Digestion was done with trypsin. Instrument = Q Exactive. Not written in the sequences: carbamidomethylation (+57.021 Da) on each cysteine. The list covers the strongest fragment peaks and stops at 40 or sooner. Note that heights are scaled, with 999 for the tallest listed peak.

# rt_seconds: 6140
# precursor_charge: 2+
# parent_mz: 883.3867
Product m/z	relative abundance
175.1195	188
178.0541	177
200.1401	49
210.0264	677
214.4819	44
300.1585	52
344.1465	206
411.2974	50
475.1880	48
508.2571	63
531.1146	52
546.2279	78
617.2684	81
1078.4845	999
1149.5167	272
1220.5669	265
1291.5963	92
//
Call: DDIMAAAPAESADAFDR
Match probability: 0.90
Not ruled out: none close
Modifications: none | Precursor mass error: -2.1 ppm | Explained intensity: 68% | Backbone bonds with an ion: 7 of 16 | Order not fixed by the main ion series: D1-I3, P8-D13, A14-D16
Assigned peaks:
- 175.12: y1
- 344.15: b3
- 475.19: b4
- 508.26: y4
- 546.23: b5
- 617.27: b6
- 1078.48: y10
- 1149.52: y11
- 1220.57: y12
- 1291.60: y13